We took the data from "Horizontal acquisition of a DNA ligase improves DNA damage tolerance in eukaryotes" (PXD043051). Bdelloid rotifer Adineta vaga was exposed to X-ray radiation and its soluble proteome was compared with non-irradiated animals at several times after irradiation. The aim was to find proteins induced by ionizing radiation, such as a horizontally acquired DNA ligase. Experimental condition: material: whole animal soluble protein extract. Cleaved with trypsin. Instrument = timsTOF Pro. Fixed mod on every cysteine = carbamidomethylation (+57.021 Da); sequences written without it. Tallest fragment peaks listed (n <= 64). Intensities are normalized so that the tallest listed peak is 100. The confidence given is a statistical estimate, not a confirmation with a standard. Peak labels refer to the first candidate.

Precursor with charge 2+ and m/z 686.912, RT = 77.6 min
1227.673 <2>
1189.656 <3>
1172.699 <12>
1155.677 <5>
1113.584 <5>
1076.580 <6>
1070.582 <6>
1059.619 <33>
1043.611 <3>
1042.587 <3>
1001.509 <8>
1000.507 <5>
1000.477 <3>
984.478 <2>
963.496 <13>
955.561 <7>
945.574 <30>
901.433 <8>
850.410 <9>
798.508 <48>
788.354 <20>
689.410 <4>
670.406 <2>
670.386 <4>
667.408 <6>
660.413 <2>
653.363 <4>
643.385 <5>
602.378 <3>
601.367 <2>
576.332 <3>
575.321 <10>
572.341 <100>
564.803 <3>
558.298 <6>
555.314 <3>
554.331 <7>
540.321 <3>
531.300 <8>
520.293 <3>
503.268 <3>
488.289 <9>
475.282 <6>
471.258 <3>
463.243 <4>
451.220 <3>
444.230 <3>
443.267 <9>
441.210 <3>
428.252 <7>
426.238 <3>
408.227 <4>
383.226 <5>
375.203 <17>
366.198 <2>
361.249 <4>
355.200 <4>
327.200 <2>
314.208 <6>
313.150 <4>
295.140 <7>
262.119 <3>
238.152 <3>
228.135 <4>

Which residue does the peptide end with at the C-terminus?
Lysine, written K.

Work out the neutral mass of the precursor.
In daltons, 1371.809, from (m/z − 1.00728) × 2.

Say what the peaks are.
IN internal 228.135, NF internal 262.119, PNT-H2O internal 295.140, PNT internal 313.150, b3 314.208, VIN internal 327.200, y3 361.249, INF internal 375.203, LPNT internal 426.238, b4 428.252, y4 475.282, INFI internal 488.289, y5-H2O 554.331, y5-NH3 555.314, b5-NH3 558.298, y5 572.341, b5 575.321, y6-H2O 667.408, b6-H2O 670.386, y7 798.508, y8 945.574, y9-NH3 1042.587, y9 1059.619, y10-NH3 1155.677, y10 1172.699

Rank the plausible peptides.
1. TVINFILPNTLK: very high, 99%
Probable second peptide in the scan: ALLLLNTDTLMR, charge 2, m/z 687.40; its peaks: y4 520.293, y7 850.410, y8 963.496, y9 1076.580, y10 1189.656